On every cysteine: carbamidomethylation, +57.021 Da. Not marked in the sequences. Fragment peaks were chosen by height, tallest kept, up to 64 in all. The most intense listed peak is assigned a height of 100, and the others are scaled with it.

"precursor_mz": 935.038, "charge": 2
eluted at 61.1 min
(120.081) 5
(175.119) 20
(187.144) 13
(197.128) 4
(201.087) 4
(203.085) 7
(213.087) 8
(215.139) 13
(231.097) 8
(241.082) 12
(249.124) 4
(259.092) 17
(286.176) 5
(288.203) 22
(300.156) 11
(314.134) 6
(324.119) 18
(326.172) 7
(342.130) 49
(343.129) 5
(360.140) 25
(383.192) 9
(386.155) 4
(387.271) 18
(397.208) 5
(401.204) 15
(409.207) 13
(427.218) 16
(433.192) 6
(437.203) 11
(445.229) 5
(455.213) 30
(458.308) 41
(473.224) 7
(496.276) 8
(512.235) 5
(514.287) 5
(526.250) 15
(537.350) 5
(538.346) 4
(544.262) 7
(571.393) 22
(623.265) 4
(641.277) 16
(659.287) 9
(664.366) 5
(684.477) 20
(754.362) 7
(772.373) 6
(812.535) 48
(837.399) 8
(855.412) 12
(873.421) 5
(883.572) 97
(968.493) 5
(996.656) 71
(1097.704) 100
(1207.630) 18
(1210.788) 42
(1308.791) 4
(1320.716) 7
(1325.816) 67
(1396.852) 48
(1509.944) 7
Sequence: EETLADLTLAQLLAVLR
ID confidence: firm
Modifications: none; Monoisotopic mass: 1868.0619 Da; Observed mass: 1868.061 Da; Stretches of unproven order: none
Fragment ions:
y10 1097.704
y8 883.572
y9 996.656
y12 1325.816
b3-H2O 342.130
y13 1396.852
y7 812.535
y11 1210.788
y4 458.308
b4-H2O 455.213
b3 360.140
y5 571.393
y2 288.203
y6 684.477
y1 175.119
y3 387.271
b2 259.092
b6-H2O 641.277
int. TLAD 401.204
b5-H2O 526.250
int. TL 215.139
int. TL-CO 187.144
b2-H2O 241.082
b8-H2O 855.412
int. LAD 300.156
b6 659.287
a2 231.097
b4 473.224
b5 544.262
b7-H2O 754.362
y14 1509.944
b7 772.373
b9-H2O 968.493
a4 445.229
b8 873.421
int. TLA 286.176
y12-NH3 1308.791
int. TL-H2O 197.128

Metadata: Source organism: Homo sapiens. The sample was digested using trypsin. Fragmentation: HCD.